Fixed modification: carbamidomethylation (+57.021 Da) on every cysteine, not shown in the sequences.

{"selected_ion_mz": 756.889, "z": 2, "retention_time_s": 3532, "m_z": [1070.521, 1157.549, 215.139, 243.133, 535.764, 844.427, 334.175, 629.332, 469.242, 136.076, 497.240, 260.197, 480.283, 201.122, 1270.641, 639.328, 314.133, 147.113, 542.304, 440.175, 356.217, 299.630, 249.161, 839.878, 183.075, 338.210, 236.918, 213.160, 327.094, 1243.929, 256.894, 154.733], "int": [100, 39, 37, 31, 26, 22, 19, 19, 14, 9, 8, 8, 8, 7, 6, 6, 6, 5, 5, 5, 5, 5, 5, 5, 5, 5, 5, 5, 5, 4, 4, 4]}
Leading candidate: EILSPESQSPNGVR
Probability correct: 90%
PTMs: none | Calculated monoisotopic mass: 1511.7580 Da | Bond coverage: 6 of 13 | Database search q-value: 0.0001 | Protein match: Ribosomal RNA processing protein 1 homolog B (Rrp1b, Q91YK2) | Position in protein: 152-165 | Protein's organism: Mus musculus | Observed mass: 1511.763 Da | Order not fixed by the main ion series: E1-I2, P5-E6, S7-Q8, P10-R14
Peaks accounted for: [(542.304, "y5"), (629.332, "y6"), (844.427, "y8"), (1070.521, "y10"), (535.764, "y10++"), (1157.549, "y11"), (1270.641, "y12"), (243.133, "b2"), (356.217, "b3"), (338.210, "b3-H2O"), (215.139, "a2"), (201.122, "internal LS"), (314.133, "internal SPE")]

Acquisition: The sample material stems from Mus musculus. Recorded for this sample: strain: 4T1; tumor type: breast cancer; extract: membrane-enriched fraction. Digestion enzyme: trypsin. Instrument: Q Exactive (fragmentation by HCD).